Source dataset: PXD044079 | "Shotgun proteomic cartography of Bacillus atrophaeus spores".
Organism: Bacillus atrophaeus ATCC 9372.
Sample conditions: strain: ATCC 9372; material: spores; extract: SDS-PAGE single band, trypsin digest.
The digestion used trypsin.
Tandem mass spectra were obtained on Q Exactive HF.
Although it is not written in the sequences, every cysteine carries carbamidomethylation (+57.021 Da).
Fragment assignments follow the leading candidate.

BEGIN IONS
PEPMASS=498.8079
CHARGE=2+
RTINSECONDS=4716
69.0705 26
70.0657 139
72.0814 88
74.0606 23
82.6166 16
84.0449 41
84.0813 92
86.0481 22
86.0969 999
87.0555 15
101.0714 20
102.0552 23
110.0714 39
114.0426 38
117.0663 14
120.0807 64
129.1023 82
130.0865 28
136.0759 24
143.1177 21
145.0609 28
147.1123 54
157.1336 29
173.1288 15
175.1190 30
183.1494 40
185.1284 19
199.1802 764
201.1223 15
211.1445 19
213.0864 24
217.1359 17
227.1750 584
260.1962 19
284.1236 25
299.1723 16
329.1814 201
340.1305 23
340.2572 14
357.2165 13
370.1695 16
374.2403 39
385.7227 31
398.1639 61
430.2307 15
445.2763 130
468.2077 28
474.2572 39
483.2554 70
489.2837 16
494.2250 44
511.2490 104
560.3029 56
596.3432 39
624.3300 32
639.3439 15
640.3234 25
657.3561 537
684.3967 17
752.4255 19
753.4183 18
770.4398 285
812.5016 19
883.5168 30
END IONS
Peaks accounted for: imm(P) = 70.0657 | imm(K-NH3) = 84.0813 | imm(L/I) = 86.0969 | imm(N) = 87.0555 | y1-H2O = 129.1023 | y1-NH3 = 130.0865 | y1 = 147.1123 | internal LP-CO = 183.1494 | a2 = 199.1802 | internal LP = 211.1445 | internal PD = 213.0864 | b2 = 227.1750 | y2 = 260.1962 | internal PDA = 284.1236 | internal ANL = 299.1723 | y6++ = 329.1814 | b3 = 340.2572 | y3-NH3 = 357.2165 | y3 = 374.2403 | y7++ = 385.7227 | internal PDAN = 398.1639 | y4 = 445.2763 | internal PDANL = 511.2490 | y5 = 560.3029 | y6-H2O = 639.3439 | y6-NH3 = 640.3234 | y6 = 657.3561 | y7-H2O = 752.4255 | y7-NH3 = 753.4183 | y7 = 770.4398 | y8 = 883.5168
Likeliest peptide: IILPDANLK, probability 0.99
PTMs: none
Elemental formula: C46H81N11O13
Intensity explained: 82%
Backbone bonds with an ion: 8 of 8
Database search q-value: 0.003
Protein match: Aldehyde dehydrogenase (BATR1942_08325, A0ABM5LXD2)
Residues: 274-282
Measured neutral mass: 995.601 Da
Order not shown by the fragments: none